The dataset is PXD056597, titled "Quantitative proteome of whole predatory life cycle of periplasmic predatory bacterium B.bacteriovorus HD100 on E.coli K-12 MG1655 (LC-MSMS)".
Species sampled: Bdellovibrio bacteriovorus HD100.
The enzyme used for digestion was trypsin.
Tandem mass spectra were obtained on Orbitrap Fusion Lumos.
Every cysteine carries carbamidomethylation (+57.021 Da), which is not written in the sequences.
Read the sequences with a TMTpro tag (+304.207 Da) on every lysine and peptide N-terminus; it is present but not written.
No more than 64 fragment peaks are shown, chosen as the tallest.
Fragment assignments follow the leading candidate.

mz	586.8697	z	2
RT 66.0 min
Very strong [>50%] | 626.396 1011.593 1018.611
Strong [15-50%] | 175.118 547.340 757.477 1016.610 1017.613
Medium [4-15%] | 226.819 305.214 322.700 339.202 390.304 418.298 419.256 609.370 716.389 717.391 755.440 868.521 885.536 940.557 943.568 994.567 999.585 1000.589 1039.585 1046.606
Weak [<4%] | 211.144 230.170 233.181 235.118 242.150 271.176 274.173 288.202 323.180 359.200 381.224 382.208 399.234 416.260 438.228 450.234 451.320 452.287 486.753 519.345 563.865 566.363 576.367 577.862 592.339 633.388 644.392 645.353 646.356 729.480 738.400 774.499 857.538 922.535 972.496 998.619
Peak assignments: 626.396 y5 | 547.340 b2 | 175.118 y1 | 757.477 b4 | 418.298 b1 | 339.202 internal-PLQ | 885.536 b5 | 609.370 y5-NH3 | 755.440 y6 | 305.214 intact tag | 390.304 a1 | 644.392 b3 | 452.287 internal-PLQL | 729.480 a4 | 271.176 y2-NH3 | 998.619 b6 | 288.202 y2 | 519.345 a2 | 399.234 y3-NH3 | 416.260 y3 | 857.538 a5 | 577.862 prec-H2O^2
Match: IEPLQLR, 99%
Modified residues: only the fixed ones
Mass error: -0.1 ppm
Species: Bdellovibrio bacteriovorus
Neutral mass: 1171.725 Da
Stretches of unproven order: none